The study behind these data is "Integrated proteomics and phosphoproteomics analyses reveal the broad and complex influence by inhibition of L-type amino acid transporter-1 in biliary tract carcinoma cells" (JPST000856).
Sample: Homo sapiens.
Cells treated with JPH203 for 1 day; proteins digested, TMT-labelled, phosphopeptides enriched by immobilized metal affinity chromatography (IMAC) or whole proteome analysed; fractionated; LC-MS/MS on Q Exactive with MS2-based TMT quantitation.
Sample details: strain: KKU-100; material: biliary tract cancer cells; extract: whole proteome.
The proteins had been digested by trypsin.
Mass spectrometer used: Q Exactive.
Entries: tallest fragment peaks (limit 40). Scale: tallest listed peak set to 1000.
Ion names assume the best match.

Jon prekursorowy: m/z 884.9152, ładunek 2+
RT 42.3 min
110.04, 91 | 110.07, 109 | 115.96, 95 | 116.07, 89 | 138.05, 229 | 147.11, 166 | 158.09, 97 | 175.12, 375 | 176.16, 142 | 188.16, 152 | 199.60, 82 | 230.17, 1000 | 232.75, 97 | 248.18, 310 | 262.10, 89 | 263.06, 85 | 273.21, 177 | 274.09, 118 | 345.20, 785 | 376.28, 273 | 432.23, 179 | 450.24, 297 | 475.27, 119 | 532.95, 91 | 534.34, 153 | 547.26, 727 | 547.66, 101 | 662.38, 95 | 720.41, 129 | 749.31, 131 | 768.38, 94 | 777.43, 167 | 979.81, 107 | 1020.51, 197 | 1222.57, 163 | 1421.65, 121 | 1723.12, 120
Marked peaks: intact tag 230.17, b1 345.20, b3 547.26, y1 376.28, y9 1020.51, b2 432.23, y6 777.43, y11 1222.57, y3 534.34, b5 749.31, y5 720.41
Top hit: [+229.1629]-N[+0.9840]SN[+0.9840]SDGGEGGEGTK[+229.1629] [very high, 99%]
Theoretical neutral mass: 1767.8165 Da | Explained intensity: 52% | Bonds covered: 8 of 13 | From protein: ADP-ribosylation factor GTPase-activating protein 1 (ARFGAP1, Q8N6T3) | Organism: Homo sapiens | Measured neutral mass: 1767.816 Da